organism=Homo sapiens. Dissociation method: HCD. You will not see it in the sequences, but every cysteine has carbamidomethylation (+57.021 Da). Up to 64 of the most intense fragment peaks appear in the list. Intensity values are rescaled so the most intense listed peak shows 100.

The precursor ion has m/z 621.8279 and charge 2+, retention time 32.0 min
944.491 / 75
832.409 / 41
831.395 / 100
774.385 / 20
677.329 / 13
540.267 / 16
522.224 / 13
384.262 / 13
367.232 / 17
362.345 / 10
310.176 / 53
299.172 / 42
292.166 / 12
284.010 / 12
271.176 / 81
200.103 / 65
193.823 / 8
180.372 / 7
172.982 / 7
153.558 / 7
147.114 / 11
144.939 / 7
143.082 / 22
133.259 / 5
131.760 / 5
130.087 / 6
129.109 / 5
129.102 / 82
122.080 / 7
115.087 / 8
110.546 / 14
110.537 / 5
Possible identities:
1. AAGVLGPHTEYK (confident, 99%)
Molecular formula: C56H87N15O17
Mass error: +0.7 ppm
Bond coverage: 9 of 11
Neutral mass: 1241.641 Da
Residues whose order the peaks leave open: T9-E10
Fragment matches: 115.087 a2, 129.102 y1-H2O, 130.087 y1-NH3, 143.082 b2, 147.114 y1, 200.103 b3, 271.176 a4, 292.166 y2-H2O, 299.172 b4, 310.176 y2, 540.267 y4, 677.329 y5, 774.385 y6, 831.395 y7, 944.491 y8